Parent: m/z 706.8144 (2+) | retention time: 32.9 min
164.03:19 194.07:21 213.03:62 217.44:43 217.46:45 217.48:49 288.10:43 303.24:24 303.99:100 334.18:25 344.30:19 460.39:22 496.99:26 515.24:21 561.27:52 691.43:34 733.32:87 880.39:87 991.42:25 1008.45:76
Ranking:
- MSSVQFGDGSQNR: 0.90
Chemical formula: C56H89N19O22S
Calculated mass: 1411.6150 Da
Precursor error: -0.6 ppm
Intensity explained: 42%
Bonds covered: 4 of 12
Protein: Villin-like protein isoform X1 (vill, A0A8M9P642)
Organism: Danio rerio
Observed mass: 1411.614 Da
Stretches of unproven order: M1-V4, G7-D8, G9-R13
Assigned peaks: {"y5": 561.27, "y7": 733.32, "y8": 880.39, "y9": 1008.45, "y9-NH3": 991.42, "b3-H2O": 288.10}

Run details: The sample derives from Danio rerio. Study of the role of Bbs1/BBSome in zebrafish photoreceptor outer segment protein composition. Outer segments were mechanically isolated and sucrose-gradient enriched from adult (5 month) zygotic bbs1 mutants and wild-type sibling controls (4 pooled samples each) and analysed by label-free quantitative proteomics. Sample details: material: photoreceptor outer segments (retina); genotype: wild type sibling; time: adult, 5 months; extract: sucrose gradient enriched outer segments. The protein sample was treated with trypsin for digestion. Recorded with HCD fragmentation (instrument: Q Exactive HF).